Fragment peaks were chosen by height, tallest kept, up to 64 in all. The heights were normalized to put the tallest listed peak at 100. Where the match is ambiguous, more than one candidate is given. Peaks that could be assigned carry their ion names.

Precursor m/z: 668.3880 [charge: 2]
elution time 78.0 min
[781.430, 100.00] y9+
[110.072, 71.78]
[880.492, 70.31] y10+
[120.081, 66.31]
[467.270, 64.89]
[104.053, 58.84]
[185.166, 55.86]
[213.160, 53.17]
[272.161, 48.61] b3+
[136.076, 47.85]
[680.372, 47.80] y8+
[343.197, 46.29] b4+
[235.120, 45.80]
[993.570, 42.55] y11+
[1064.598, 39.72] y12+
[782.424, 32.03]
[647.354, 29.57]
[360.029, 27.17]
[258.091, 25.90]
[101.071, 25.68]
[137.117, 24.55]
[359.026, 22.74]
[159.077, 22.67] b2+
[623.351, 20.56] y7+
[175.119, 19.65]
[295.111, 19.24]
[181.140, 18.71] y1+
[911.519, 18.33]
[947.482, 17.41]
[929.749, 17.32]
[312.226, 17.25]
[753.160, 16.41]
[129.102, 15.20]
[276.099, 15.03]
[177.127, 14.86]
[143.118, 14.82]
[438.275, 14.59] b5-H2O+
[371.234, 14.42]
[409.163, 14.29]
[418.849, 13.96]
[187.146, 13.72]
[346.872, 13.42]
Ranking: {"SALALVTGAGSGIGR[+6.0201]": "near certain"}
Modifications: a heavy SILAC label on R15 | Elemental formula: C50[13C]6H100N18O19 | Monoisotopic mass: 1334.7613 Da | Precursor mass error: +0.1 ppm | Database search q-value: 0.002 | Protein: (3R)-3-hydroxyacyl-CoA dehydrogenase (HSD17B8, Q92506) | Observed mass: 1334.761 Da | Residues whose order the peaks leave open: S1-A2, A9-G14

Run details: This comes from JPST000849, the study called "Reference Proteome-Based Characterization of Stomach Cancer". organism=Homo sapiens. Sample details: strain: SNU-1; material: cells; health: stomach cancer; fraction: fraction 7. Protein digestion was performed with trypsin. Spectra from Q Exactive, fragmentation method HCD.